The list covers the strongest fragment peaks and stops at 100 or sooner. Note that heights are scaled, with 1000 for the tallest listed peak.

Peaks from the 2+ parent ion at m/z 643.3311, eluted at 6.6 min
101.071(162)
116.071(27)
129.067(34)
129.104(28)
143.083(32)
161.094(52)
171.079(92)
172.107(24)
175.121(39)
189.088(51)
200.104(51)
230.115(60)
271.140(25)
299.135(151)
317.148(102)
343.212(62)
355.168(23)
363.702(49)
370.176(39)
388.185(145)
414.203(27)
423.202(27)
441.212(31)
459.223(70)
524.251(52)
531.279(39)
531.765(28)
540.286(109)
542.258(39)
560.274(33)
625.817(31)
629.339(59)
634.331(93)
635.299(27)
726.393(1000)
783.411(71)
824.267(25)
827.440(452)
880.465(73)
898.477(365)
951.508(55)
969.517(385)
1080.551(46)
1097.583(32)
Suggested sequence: STQAATPGQTPAR
Confidence in the match: very strong
Competing matches: nothing close
Mods: none
Chemical formula: C52H88N18O20
Share of listed intensity explained: 90%
Backbone bonds with an ion: 8 of 12
Residues whose order the peaks leave open: S1-T2, G8-T10, P11-A12
Explained peaks: y1 (175.121) | y3 (343.212) | y6 (629.339) | y7 (726.393) | y7^2+ (363.702) | y8 (827.440) | y9 (898.477) | y10 (969.517) | y11 (1097.583) | b2 (189.088) | b3 (317.148) | b4 (388.185) | b5 (459.223) | b6 (560.274) | y9-H2O (880.465) | y10-H2O (951.508) | y11-NH3 (1080.551) | y11-H2O^2+ (540.286) | b2-H2O (171.079) | b3-H2O (299.135) | b4-H2O (370.176) | b5-H2O (441.212) | b6-H2O (542.258) | a2 (161.094) | precursor-H2O^2+ (634.331) | int(AA) (143.083) | int(QA-CO) (172.107) | int(QA) (200.104) | int(TQ) (230.115) | int(QAA) (271.140) | imm Q (101.071)

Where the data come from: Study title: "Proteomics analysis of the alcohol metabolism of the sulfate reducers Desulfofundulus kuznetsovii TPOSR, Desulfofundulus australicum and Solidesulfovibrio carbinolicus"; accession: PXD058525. Sample conditions: material: cells; genotype: wild type; treatment: electron donor: ethanol; dose: 20 mM; medium: sulfate basal medium with cobalt and vitamin B12; time: mid-exponential phase. Proteins were proteolysed with trypsin. Acquisition: HCD on Orbitrap Exploris 480.